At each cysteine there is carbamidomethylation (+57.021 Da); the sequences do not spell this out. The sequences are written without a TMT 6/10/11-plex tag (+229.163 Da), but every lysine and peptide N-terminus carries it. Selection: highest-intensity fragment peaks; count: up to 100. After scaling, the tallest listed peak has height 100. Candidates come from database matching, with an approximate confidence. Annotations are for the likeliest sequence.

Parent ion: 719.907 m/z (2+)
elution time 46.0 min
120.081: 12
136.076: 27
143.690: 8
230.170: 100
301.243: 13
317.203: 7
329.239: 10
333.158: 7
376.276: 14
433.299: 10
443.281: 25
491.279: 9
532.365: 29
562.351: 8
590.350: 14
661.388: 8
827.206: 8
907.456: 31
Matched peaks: 376.28 = y1 +K, 433.30 = y2 +G, 532.37 = y3 +V, 329.24 = b1 +V, 443.28 = b2 +N, 590.35 = b3 +F, 661.39 = b4 +A, 907.46 = b6 +MD, 301.24 = a1, 562.35 = a3, 333.16 = int NFA, 120.08 = F immonium, 230.17 = tag ion
Rank 1: VNFAMDVGK - 99%
Modified residues: only the fixed ones
Explained intensity: 83%
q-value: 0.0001
Protein: Pyruvate kinase PKM isoform X1 (pkma, A0AC58HSQ6)
Organism: Danio rerio

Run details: Source organism: Danio rerio. Sample details: material: testis; time: 21 days exposure. Proteins were digested with trypsin. The instrument used was Q Exactive.